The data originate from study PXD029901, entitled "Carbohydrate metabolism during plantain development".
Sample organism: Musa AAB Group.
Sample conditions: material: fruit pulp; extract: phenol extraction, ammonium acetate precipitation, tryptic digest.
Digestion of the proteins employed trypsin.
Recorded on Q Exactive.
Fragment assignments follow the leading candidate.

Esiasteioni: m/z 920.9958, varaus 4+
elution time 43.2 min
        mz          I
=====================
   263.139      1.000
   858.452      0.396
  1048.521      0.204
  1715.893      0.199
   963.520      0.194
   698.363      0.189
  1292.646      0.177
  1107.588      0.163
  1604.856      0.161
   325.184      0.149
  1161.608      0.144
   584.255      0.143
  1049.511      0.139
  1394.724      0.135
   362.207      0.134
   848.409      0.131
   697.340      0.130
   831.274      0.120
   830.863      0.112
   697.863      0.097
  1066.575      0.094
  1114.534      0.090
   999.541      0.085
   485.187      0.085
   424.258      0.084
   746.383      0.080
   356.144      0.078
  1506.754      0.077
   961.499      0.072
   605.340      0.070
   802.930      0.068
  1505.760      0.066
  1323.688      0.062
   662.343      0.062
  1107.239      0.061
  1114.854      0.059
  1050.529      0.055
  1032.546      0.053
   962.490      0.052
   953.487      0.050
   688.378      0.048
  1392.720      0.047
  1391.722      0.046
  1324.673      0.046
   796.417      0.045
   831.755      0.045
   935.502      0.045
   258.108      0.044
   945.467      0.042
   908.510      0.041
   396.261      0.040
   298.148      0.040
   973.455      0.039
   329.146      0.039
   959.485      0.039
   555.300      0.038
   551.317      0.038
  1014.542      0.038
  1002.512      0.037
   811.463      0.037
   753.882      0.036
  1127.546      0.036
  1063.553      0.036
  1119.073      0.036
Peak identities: 551.32: y5; 688.38: y6 +H; 848.41: y7 +C[Carbamidomethyl]; 961.50: y8 +I; 1048.52: y9 +S; 1161.61: y10 +L; 1292.65: y11 +M; 1391.72: y12 +V; 1505.76: y13 +N; 1715.89: y15 +PL; 858.45: y15++; 963.52: y17++ +PI; 1063.55: y19++ +EA; 263.14: b2 +VY; 362.21: b3 +V; 1119.07: y20-NH3++; 258.11: int QE; 329.15: int QEA; 356.14: int PEE; 424.26: int PLNV; 485.19: int PEEE; 584.26: int PEEEV; 697.34: int PEEEVL; 1392.72: y12 iso1; 1506.75: y13 iso1
Best match: VYVPEEEVLKQIQEAPIPLNVMLSIC[Carbamidomethyl]HSAFVK
Match confidence: probable
Formula: C168H270N40O48S2
Monoisotopic mass: 3679.9358 Da
Precursor mass error: +5.0 ppm
Backbone bonds with an ion: 14 of 31
Measured neutral mass: 3679.954 Da
Order not shown by the fragments: V1-Y2, P4-Q13, E14-A15, P16-I17, P18-L19, S28-K32